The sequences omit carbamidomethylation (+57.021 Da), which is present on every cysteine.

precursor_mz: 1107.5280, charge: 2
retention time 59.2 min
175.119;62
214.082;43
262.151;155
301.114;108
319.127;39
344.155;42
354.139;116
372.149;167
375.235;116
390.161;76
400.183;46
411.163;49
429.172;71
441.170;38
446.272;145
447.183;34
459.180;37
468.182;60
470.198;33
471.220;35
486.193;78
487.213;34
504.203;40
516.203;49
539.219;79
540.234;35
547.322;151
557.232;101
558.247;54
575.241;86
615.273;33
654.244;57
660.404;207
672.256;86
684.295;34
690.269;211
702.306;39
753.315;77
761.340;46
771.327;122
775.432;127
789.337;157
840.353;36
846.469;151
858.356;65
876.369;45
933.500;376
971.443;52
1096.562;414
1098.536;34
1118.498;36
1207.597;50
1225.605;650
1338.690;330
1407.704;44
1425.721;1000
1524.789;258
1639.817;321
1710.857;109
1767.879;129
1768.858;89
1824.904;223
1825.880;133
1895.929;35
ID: SSGSAGGADVSIEYSADLTALSR
Est. probability: 99%
Modified residues: none
Formula: C91H148N26O38
Share of listed intensity explained: 84%
Organism: Psylliodes chrysocephalus
Fragment assignments:
1425.72	y13
1225.61	y11
1096.56	y10
933.50	y9
1338.69	y12
1639.82	y15
1524.79	y14
1824.90	y18
690.27	b9
660.40	y6
372.15	b5-H2O
789.34	b10
262.15	y2
846.47	y8
547.32	y5
446.27	y4
1767.88	y17
775.43	y7
771.33	b10-H2O
375.24	y3
1710.86	y16
301.11	b4-H2O
557.23	b8-H2O
672.26	b9-H2O
575.24	b8
486.19	b7-H2O
390.16	b5
429.17	b6-H2O
858.36	b11-H2O
175.12	y1
971.44	b12-H2O
1207.60	y11-H2O
761.34	a10
876.37	b11
1407.70	y13-H2O
214.08	b3-H2O
504.20	b7
319.13	b4
1118.50	b13
1895.93	y19
447.18	b6

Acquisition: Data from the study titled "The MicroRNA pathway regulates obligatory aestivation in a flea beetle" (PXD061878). The sample analysed here came from Psylliodes chrysocephalus. Sample conditions: material: whole body, adult females (pool of 4). Proteolysis was carried out with trypsin. Run on Q Exactive, fragmented with HCD.